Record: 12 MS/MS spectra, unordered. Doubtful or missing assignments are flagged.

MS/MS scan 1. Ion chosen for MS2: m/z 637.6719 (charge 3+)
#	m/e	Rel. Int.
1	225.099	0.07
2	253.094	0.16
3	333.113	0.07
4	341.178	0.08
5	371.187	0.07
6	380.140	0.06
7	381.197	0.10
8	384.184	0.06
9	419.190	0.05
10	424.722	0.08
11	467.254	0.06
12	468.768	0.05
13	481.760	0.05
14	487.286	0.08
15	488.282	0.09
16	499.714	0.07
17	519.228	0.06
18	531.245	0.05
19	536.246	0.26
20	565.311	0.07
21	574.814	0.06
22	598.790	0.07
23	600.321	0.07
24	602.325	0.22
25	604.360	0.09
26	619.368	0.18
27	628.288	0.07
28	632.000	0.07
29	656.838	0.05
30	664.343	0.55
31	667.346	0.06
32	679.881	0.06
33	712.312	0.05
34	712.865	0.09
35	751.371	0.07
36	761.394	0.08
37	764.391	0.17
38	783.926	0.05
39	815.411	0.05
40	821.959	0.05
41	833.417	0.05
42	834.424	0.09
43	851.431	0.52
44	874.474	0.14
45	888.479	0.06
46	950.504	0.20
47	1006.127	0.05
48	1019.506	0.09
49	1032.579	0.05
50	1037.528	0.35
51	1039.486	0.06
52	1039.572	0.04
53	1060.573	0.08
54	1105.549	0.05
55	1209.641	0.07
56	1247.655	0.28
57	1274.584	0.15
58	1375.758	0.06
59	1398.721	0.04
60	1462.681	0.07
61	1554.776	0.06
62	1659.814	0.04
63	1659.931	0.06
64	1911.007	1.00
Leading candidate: HDT(-18.01)SLKPISVSYNPATAK
Chance of being right: 0.55
Also possible: HDTS(-18.01)LKPISVSYNPATAK, probability 0.30; something else, probability 0.15
Same sequence; the site is what is uncertain.
Peak labels (top candidate): 487.286 is y5+; 764.391 is y7+; 851.431 is y8+; 950.504 is y9+; 1037.528 is y10+; 1247.655 is y12+; 1375.758 is y13+; 253.094 is b2+; 536.246 is b5+; 664.343 is b6+; 761.394 is b7+; 381.197 is b7++; 874.474 is b8+; 1060.573 is b10+; 712.865 is b13++; 833.417 is y8-H2O+; 1019.506 is y10-H2O+; 679.881 is y13-NH3++; 565.311 is b11-H2O++; 225.099 is a2+; 1032.579 is a10+; 632.000 is prec-NH3+++; 1911.007 is prec+

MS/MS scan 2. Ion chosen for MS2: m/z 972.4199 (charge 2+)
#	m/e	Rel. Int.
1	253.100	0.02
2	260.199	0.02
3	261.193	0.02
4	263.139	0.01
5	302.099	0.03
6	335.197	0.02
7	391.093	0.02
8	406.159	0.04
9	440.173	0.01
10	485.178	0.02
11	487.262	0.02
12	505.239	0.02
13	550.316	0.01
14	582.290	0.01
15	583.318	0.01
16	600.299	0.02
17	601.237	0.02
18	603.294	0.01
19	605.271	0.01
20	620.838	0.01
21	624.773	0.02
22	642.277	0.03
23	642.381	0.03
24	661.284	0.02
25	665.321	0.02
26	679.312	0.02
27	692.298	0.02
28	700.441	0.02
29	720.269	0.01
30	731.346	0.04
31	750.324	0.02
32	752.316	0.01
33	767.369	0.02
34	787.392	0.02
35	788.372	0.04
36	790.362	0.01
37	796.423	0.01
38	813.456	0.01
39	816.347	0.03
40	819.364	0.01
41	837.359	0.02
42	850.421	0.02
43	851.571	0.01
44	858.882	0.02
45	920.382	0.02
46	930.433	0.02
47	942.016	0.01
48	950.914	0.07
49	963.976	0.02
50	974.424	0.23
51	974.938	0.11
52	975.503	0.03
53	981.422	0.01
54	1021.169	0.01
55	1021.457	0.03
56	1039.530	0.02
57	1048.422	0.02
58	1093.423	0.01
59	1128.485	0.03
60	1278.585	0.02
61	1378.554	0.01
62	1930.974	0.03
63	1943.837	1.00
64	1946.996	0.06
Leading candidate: (+26.02)-TYDATTHFETTC(+57.02)DDIK
Chance of being right: 0.40
Also possible: something else, probability 0.60
Peak labels: 260.199 is y2+; 981.422 is y8+; 1128.485 is y9+; 406.159 is b3+; 816.347 is b7+; 624.773 is y10-NH3++; 661.284 is b6-H2O+; 263.139 is a2+; 1943.837 is prec+

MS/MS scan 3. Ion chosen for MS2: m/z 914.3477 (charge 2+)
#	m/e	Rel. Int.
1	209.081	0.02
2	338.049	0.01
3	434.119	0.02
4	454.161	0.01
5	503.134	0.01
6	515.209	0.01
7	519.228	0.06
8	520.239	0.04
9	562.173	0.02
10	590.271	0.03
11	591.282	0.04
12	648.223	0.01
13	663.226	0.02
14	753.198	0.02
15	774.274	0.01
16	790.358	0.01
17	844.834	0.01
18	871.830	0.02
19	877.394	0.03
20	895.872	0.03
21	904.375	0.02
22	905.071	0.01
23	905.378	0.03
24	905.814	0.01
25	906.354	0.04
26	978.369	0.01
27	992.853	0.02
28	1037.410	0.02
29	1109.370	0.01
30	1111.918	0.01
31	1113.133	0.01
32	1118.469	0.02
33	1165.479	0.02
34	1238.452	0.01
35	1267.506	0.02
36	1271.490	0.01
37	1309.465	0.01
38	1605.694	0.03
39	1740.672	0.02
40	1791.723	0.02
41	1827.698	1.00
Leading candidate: C(+119.00)PQNTQC(+57.02)SAEAPSC(+57.02)R
Chance of being right: 0.40
Also possible: something else, probability 0.60
Peak labels: 519.228 is y4+; 590.271 is y5+; 790.358 is y7+; 877.394 is y8+; 1037.410 is y9+; 1165.479 is y10+; 1605.694 is y14+; 562.173 is b4+; 663.226 is b5+; 1109.370 is b9+; 1309.465 is b11+; 1827.698 is prec+

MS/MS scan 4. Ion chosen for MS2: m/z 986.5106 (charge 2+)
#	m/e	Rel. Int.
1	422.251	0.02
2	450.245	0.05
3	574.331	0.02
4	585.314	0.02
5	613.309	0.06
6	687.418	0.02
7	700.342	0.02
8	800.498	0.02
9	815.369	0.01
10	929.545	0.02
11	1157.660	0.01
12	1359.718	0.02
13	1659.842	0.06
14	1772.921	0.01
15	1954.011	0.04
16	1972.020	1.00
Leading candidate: AGALHYSDEVEIIQGLTR
Chance of being right: 0.99
Intensity explained: 97%
Peak labels: 574.331 is y5+; 687.418 is y6+; 800.498 is y7+; 929.545 is y8+; 1157.660 is y10+; 1359.718 is y12+; 1659.842 is y14+; 1772.921 is y15+; 450.245 is b5+; 613.309 is b6+; 700.342 is b7+; 815.369 is b8+; 422.251 is a5+; 585.314 is a6+; 1972.020 is prec+

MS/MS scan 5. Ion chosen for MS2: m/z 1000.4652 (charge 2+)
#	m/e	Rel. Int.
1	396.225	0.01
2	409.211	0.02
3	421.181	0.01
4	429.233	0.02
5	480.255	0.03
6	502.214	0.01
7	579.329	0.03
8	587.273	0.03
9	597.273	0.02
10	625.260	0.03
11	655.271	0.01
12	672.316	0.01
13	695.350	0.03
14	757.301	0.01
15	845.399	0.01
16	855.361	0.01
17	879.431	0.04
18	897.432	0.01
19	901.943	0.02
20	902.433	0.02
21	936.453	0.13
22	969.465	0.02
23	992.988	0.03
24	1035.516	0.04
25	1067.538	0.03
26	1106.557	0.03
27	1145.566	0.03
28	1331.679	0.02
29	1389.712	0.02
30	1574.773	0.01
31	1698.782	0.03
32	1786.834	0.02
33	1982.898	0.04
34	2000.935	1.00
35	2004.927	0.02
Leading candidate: DVSHGEMVSGFGPIYNYK
Chance of being right: 0.60
Also possible: something else, probability 0.40
Peak labels: 587.273 is y4+; 1145.566 is y10+; 1698.782 is y15+; 625.260 is b6+; 855.361 is b8+; 421.181 is b4-H2O+

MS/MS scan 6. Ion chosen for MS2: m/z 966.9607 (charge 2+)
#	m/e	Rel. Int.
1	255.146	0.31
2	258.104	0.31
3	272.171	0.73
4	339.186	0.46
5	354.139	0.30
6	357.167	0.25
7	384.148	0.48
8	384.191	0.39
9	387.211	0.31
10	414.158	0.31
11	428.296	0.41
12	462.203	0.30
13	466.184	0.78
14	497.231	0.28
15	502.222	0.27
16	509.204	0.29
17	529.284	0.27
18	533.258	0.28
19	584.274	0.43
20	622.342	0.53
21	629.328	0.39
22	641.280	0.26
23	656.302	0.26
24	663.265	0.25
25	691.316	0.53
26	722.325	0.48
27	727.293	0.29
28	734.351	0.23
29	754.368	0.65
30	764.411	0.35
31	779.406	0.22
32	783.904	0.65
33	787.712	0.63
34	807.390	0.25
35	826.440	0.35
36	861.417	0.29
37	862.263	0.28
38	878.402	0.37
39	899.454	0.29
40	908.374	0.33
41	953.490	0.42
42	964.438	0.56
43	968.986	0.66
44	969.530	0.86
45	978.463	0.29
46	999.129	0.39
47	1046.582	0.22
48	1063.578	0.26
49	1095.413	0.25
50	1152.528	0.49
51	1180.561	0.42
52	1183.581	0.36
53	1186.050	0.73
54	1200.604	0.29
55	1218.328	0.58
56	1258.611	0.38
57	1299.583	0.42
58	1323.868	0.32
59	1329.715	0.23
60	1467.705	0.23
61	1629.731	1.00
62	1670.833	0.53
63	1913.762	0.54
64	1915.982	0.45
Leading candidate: IGT(-18.01)DGTQVAMVQFTDDPR
Chance of being right: 0.15
Also possible: IGTD(-18.01)GTQVAMVQFTDDPR, probability 0.10; IGTDGT(-18.01)QVAMVQFTDDPR, probability 0.10; something else, probability 0.65
Same sequence; the site is what is uncertain.
Peak labels (top candidate): 272.171 is y2+; 502.222 is y4+; 878.402 is y7+; 754.368 is b8+; 1183.581 is b12+; 255.146 is y2-NH3+; 807.390 is b9-H2O+

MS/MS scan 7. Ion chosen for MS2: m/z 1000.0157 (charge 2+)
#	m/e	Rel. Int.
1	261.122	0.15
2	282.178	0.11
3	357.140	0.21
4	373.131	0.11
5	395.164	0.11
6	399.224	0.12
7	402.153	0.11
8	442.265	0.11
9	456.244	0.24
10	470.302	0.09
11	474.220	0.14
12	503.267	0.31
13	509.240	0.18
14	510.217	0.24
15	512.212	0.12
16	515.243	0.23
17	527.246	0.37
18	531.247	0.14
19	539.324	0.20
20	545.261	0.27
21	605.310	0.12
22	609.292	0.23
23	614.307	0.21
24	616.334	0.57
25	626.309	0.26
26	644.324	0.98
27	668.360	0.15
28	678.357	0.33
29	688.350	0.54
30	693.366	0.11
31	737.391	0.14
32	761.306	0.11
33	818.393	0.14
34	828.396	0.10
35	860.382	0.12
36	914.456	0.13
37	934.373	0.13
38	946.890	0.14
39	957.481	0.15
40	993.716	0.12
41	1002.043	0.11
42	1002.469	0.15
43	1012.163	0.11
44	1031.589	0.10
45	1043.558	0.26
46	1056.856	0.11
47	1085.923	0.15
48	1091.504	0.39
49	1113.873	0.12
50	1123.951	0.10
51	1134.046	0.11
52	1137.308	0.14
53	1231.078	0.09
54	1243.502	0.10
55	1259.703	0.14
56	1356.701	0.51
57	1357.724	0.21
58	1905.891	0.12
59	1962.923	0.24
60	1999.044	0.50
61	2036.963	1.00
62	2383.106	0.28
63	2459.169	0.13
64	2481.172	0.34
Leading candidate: STGLN(+0.98)AVPSQILEGQWAAR
Chance of being right: 0.75
Also possible: something else, probability 0.25
Peak labels: 503.267 is y4+; 688.350 is y6+; 1043.558 is y9+; 678.357 is y12++; 474.220 is b5+; 545.261 is b6+; 644.324 is b7+; 828.396 is b9+; 614.307 is y5-NH3+; 527.246 is b6-H2O+; 626.309 is b7-H2O+; 399.224 is int. LN(+0.98)AV; 442.265 is int. SQIL; 668.360 is int. PSQILE

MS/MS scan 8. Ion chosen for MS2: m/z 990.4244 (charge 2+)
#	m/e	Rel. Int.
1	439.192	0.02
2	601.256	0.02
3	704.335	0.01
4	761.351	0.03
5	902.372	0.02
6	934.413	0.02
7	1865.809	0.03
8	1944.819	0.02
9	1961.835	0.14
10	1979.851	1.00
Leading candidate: NPSSAGSWNSGSSGP(+15.99)GSTGNR
Chance of being right: 0.35
Also possible: something else, probability 0.65
Peak labels: 704.335 is y7+; 761.351 is y8+; 1865.809 is y20+; 601.256 is b7+; 439.192 is b5-H2O+; 1979.851 is prec+

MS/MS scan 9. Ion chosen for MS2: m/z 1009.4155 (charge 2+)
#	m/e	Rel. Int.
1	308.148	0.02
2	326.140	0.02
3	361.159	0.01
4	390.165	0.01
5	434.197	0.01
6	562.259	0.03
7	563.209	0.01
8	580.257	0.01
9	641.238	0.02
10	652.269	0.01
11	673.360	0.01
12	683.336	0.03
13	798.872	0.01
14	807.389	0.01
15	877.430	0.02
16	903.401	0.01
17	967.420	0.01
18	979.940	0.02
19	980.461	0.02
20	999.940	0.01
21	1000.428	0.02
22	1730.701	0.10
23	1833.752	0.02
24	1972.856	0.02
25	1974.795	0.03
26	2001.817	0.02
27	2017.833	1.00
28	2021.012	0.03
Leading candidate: WTPYQGC(+57.02)EALC(+57.02)C(+57.02)PEPK with a sodium ion in place of a proton (+21.982 Da) (unlocalised)
Chance of being right: 0.40
Also possible: something else, probability 0.60
Peak labels: 903.401 is y7+; 1730.701 is y14+; 1000.428 is prec-H2O++; 2017.833 is prec+

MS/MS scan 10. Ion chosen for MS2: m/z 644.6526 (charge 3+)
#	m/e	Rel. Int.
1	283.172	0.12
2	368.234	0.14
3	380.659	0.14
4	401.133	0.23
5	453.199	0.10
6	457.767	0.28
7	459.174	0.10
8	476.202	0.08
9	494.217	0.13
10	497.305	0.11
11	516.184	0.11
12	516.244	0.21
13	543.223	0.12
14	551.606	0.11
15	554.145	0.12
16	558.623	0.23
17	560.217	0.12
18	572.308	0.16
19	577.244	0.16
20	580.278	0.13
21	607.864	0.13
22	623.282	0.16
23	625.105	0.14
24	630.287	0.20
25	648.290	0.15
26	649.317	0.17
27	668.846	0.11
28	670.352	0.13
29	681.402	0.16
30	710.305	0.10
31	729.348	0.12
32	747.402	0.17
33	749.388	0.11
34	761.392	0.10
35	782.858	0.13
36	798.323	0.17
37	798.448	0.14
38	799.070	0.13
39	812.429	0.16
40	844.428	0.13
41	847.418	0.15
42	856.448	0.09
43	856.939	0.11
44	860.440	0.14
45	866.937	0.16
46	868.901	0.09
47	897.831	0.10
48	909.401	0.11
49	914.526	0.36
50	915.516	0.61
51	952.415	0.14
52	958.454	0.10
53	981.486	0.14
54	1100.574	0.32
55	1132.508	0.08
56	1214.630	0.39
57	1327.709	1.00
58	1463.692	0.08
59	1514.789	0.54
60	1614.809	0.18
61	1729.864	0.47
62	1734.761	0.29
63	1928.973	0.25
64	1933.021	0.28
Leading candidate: AMDTWLNADPHNVVVLH
Chance of being right: 0.70
Also possible: something else, probability 0.30
Peak labels: 368.234 is y3+; 914.526 is y8+; 457.767 is y8++; 1100.574 is y10+; 1214.630 is y11+; 1327.709 is y12+; 1614.809 is y14+; 1729.864 is y15+; 782.858 is b14++; 856.448 is y15-H2O++; 856.939 is y15-NH3++; 516.244 is int. DTWL

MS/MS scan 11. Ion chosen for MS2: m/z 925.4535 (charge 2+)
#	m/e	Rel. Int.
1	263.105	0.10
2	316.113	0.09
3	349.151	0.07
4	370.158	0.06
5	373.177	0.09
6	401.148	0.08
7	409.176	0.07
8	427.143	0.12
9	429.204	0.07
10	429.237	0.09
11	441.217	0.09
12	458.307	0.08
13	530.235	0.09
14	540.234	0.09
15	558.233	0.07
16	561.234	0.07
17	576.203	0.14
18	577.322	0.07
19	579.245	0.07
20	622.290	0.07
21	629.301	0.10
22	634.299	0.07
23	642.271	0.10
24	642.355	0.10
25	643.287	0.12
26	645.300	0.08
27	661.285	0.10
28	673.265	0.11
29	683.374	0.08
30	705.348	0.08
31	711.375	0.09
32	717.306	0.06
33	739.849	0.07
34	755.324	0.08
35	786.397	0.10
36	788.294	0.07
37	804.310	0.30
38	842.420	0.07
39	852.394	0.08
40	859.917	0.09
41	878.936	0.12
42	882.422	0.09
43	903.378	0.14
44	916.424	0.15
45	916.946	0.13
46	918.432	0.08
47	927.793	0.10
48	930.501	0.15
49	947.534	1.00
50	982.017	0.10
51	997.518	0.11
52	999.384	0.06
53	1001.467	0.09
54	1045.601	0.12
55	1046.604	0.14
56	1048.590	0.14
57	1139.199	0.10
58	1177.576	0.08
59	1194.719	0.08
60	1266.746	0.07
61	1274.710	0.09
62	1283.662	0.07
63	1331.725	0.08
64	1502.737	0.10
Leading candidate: MEN(+0.98)AELDVPIQSVFTR
Chance of being right: 0.80
Also possible: something else, probability 0.20
Peak labels: 947.534 is y8+; 1046.604 is y9+; 1274.710 is y11+; 576.203 is b5+; 804.310 is b7+; 903.378 is b8+; 930.501 is y8-NH3+; 786.397 is y14-H2O++; 916.946 is prec-NH3++; 316.113 is int. EN(+0.98)A

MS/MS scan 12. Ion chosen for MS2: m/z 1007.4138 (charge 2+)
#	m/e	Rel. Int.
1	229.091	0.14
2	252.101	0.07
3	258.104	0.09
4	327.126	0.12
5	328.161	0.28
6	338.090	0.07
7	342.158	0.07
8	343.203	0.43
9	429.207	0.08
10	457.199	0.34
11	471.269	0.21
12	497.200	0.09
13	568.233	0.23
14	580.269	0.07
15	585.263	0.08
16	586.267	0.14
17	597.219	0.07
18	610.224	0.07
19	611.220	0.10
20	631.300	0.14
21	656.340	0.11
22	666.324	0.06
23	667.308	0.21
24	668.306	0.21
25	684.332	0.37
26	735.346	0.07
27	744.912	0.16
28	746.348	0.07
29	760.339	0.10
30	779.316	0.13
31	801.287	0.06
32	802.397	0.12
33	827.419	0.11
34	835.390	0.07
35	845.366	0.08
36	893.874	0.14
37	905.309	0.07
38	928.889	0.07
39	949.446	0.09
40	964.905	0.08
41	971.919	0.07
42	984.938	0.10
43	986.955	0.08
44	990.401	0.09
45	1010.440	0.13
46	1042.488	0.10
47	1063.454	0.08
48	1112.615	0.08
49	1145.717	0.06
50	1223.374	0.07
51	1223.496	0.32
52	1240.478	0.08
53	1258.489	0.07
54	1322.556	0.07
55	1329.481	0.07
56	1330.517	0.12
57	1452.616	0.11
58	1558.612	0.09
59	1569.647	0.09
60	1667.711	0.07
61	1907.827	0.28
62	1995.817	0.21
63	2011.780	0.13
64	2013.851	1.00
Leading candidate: no reliable match

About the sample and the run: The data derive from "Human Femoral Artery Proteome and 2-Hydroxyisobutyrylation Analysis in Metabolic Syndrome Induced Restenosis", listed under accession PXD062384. organism=Homo sapiens. The protein sample was treated with trypsin for digestion. What were the spectra measured on? timsTOF Pro. Fragment peaks have been charge-reduced to 1+ wherever their charge could be determined.